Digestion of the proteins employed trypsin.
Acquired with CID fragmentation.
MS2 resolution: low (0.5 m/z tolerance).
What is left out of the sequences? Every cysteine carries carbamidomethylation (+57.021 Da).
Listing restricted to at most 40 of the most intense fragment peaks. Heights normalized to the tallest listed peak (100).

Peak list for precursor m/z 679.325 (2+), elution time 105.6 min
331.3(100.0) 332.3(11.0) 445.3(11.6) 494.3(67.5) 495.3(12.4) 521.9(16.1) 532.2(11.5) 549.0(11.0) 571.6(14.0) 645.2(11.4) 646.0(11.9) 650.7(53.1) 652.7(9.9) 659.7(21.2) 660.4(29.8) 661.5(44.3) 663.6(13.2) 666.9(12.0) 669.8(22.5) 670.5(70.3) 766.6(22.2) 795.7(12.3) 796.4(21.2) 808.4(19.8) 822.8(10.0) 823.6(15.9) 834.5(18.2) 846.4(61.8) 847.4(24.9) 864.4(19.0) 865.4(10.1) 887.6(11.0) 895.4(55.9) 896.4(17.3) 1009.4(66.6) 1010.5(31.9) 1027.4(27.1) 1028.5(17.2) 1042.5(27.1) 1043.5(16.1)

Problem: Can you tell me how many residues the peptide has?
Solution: Its length is 11 residues.

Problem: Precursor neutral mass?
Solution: With 1.00728 as the proton mass, (m/z − 1.00728) × 2 = 1356.635 Da.

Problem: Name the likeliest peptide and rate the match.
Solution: ESVFSQWYPSK (confidence 99%)

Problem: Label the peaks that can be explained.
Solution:
- y3 +PSK, 331.3
- y4 +Y, 494.3
- y6 +QW, 808.4
- y7 +S, 895.4
- y8 +F, 1042.5
- y8++, 521.9
- b7, 864.4
- b8 +Y, 1027.4
- b4-H2O, 445.3
- b5-H2O, 532.2
- b7-H2O, 846.4
- b8-H2O, 1009.4
- precursor-H2O++, 670.5
- y4 M+1, 495.3
- b7 M+1, 865.4
- y7 M+1, 896.4
- b8-H2O M+1, 1010.5
- b8 M+1, 1028.5
- y8 M+1, 1043.5

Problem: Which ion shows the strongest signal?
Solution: The peak at m/z 331.3 is y3: the last 3 residues (PSK), charge 1+.